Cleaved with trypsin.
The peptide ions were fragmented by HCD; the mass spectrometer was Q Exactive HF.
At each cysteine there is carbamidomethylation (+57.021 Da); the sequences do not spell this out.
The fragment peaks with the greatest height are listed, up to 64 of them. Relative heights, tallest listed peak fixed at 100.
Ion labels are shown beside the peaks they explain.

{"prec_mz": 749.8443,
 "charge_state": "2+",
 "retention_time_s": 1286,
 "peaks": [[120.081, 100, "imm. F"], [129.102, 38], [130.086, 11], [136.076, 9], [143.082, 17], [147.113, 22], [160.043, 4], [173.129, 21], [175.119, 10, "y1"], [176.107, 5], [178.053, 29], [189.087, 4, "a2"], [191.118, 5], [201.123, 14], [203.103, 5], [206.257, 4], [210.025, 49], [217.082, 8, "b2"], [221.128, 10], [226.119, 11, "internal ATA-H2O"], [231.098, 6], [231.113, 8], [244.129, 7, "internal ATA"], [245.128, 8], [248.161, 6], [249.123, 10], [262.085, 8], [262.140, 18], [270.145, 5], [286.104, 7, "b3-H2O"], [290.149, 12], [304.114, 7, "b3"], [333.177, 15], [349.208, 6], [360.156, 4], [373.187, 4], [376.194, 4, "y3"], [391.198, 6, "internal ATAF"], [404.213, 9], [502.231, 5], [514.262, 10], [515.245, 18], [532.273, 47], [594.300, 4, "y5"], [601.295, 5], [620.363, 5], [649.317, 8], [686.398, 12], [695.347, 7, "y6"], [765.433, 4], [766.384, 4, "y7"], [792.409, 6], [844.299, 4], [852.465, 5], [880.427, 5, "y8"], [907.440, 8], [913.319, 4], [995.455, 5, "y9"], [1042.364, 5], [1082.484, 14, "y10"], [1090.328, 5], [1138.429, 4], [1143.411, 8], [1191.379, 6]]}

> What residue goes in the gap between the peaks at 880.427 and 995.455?
With a residue mass of 115.027, aspartate (D) matches the gap of 115.028.

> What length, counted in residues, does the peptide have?
14 residues in total.

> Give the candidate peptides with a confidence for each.
SESLSDNATAFSNR [secure, 99%]